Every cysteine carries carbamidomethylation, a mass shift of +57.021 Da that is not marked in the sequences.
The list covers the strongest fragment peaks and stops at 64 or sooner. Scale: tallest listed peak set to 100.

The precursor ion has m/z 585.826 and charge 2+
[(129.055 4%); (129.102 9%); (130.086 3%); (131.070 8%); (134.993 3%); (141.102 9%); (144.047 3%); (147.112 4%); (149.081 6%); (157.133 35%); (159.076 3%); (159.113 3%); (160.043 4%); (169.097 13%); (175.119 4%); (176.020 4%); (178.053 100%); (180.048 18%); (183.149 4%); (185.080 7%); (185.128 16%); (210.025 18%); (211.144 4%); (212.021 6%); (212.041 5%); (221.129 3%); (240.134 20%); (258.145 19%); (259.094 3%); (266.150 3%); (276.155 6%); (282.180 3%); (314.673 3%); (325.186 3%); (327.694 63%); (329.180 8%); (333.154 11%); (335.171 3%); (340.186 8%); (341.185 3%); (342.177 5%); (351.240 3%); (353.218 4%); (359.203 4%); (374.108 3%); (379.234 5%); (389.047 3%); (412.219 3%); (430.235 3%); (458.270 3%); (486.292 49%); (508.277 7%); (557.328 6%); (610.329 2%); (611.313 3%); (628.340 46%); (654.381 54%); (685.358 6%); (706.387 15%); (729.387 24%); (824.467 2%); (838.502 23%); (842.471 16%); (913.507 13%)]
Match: ASVALTPTAPSR - 99%
Mods: none; Molecular formula: C50H87N15O17; Calculated mass: 1169.6404 Da; Organism: Mus musculus
Peak assignments: y6 (628.340), y7 (729.387), b3-H2O (240.134), b3 (258.145), y8 (842.471), y9 (913.507), b4 (329.180), y3-NH3 (342.177), y1 (175.119), y3 (359.203), y6++ (314.673), b2 (159.076), y6-NH3 (611.313), y4 (430.235), y8-H2O (824.467), y6-H2O (610.329)

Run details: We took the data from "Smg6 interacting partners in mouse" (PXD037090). The specimen is from Mus musculus. The study asks how the NMD endonuclease SMG6 acts in male germ cells and whether it links to the chromatoid body and the piRNA pathway. Testis lysates from adult mice were immunoprecipitated with anti-SMG6, anti-SMG7 or rabbit IgG control, and the bound proteins were identified by mass spectrometry. Conditions of this sample: material: testis lysate; treatment: immunoprecipitation with anti-SMG7. Digestion: trypsin. Instrument = LTQ Orbitrap Elite; fragmentation = HCD.